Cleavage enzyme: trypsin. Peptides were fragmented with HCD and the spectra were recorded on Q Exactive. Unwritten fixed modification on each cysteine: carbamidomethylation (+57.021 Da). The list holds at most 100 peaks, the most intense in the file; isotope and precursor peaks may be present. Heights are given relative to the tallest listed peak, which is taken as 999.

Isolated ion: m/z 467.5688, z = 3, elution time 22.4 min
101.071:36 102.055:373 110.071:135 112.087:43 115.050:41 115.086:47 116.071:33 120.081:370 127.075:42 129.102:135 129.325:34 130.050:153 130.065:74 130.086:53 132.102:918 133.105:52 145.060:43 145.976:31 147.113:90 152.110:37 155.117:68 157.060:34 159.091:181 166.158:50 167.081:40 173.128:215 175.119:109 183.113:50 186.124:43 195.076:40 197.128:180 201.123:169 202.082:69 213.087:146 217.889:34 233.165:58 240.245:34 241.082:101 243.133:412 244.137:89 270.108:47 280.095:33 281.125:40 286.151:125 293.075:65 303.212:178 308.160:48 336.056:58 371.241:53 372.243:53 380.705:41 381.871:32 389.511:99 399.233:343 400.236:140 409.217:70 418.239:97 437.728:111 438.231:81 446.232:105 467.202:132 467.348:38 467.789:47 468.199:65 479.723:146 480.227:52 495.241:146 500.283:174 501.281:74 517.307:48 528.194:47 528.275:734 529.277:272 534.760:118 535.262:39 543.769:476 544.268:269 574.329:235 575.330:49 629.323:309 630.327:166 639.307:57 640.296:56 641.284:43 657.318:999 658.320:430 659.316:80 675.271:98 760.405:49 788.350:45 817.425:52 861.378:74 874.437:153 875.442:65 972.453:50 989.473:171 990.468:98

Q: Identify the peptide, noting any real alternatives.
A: LSNPN[Deamidated]GGWGVDRK, probability 99%

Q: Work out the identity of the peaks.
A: 112.09 R-NH3 immonium, 129.10 y1-H2O, 130.09 y1-NH3, 147.11 y1, 152.11 y2²⁺, 159.09 W immonium, 173.13 a2, 183.11 b2-H2O, 201.12 b2, 270.11 internal PN[Deamidated]G, 303.21 y2, 380.71 y6²⁺, 409.22 y7²⁺, 418.24 y3, 437.73 y8²⁺, 438.23 y8²⁺ 13C, 495.24 y9²⁺, 500.28 y4-NH3, 517.31 y4, 534.76 y10-H2O²⁺, 535.26 y10-H2O²⁺ 13C, 543.77 y10²⁺, 544.27 y10²⁺ 13C, 574.33 y5, 575.33 y5 13C, 641.28 b7, 760.41 y6, 817.43 y7, 874.44 y8, 875.44 y8 13C, 972.45 y9-NH3, 989.47 y9, 990.47 y9 13C

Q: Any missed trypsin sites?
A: 1 left uncut: after R12.